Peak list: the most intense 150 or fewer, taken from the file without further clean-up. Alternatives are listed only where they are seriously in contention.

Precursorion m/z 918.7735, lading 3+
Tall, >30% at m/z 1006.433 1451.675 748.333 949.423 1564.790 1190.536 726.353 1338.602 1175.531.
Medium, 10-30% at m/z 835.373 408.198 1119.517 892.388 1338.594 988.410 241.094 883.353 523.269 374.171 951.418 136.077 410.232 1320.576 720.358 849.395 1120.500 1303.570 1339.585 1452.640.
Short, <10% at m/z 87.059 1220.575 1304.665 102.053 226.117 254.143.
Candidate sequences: {"EGLGVFQNSGADYLIAIGGGSPQDTC[+57.0215]K": 0.90}
Chemical formula: C118H184N32O42S
Cleavages seen: 11 of 26
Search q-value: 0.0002
Protein: Lactaldehyde reductase (fucO, P0A9S2)
Position in protein: 78-104
Protein's organism: Escherichia coli
Fragment matches:
m/z 102.053: a1
m/z 136.077: imm Y
m/z 408.198: y3
m/z 748.333: y6
m/z 835.373: y7
m/z 892.388: y8
m/z 949.423: y9
m/z 988.410: y10-H2O
m/z 1006.433: y10
m/z 1119.517: y11
m/z 1175.531: b12
m/z 1190.536: y12
m/z 1320.576: b13-H2O
m/z 1338.594: b13
m/z 1451.675: b14
m/z 1564.790: b15

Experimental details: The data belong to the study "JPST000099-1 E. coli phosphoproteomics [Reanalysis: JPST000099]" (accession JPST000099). Taxonomy: Escherichia coli. Sample conditions: extract: phosphopeptide enrichment. Proteins were digested with trypsin. Spectrometer: TripleTOF 5600.